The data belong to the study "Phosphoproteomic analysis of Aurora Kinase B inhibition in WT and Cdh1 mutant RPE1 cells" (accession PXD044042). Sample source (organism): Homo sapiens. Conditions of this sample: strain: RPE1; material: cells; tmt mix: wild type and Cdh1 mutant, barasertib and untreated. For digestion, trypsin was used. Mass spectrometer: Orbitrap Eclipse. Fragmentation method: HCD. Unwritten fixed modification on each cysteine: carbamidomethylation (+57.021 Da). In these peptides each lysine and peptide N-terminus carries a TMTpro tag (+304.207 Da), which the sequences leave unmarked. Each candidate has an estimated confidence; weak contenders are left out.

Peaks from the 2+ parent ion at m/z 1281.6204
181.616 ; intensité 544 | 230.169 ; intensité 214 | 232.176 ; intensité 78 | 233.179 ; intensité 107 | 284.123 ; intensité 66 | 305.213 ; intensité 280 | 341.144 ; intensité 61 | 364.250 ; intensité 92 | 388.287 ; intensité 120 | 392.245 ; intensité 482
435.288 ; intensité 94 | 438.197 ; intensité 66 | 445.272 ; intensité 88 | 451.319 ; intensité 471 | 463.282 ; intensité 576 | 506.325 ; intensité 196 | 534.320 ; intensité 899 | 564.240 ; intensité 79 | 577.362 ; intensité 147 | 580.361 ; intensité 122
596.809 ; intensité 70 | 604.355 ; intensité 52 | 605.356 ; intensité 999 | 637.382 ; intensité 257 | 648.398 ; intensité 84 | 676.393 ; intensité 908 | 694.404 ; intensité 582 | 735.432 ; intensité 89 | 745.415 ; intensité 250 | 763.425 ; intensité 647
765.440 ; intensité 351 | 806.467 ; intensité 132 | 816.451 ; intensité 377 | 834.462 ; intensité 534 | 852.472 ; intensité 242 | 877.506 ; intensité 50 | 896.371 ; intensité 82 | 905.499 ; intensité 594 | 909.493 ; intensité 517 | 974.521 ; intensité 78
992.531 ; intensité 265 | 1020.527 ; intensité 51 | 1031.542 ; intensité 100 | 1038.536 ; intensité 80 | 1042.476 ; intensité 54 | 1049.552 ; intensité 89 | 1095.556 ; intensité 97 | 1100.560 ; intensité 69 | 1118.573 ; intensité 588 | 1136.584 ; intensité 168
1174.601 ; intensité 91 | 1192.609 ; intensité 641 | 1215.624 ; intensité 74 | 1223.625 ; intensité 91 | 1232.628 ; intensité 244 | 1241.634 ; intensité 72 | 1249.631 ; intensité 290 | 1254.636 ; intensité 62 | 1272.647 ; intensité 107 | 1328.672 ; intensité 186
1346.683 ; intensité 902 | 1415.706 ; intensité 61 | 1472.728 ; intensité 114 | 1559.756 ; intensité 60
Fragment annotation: internal PGE (284.123), tag ion (305.213), internal GPGE (341.144), a1 (364.250), b1 (392.245), a2 (435.288), internal PGPGE (438.197), b2-H2O (445.272), y1 (451.319), b2 (463.282), a3 (506.325), b3 (534.320), a4 (577.362), y2 (580.361), b4 (605.356), y3 (637.382), a5 (648.398), b5 (676.393), y4 (694.404), a6 (735.432), b6-H2O (745.415), b6 (763.425), y5 (765.440), a7 (806.467), b7-H2O (816.451), b7 (834.462), y6 (852.472), a8 (877.506), b8 (905.499), y7 (909.493), b9-H2O (974.521), b9 (992.531), y8-H2O (1020.527), b10-H2O (1031.542), y8 (1038.536), b10 (1049.552), y9 (1095.556), b11-H3PO4 (1118.573), y10-H2O (1174.601), y10 (1192.609), b12-H3PO4 (1215.624), p-H3PO4++ (1232.628), y11 (1249.631), b13-H3PO4 (1272.647), y12-H2O (1328.672), y12 (1346.683), y13-H3PO4 (1415.706), y14-H3PO4 (1472.728), y15-H3PO4 (1559.756)
Shortlist:
- SAAAASAASGS[Phospho]PGPGEGSAGGEK 0.99
Mods: phosphorylation on S11
Monoisotopic mass: 2561.2256 Da
Precursor mass error: +0.3 ppm
Matched intensity: 89%
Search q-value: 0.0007
Source protein: Transcription intermediary factor 1-beta (TRIM28, Q13263)
Residues: 9-31
Organism: Homo sapiens
Observed mass: 2561.226 Da
Peptide ends: one end was not made by the enzyme
Order taken from the database: none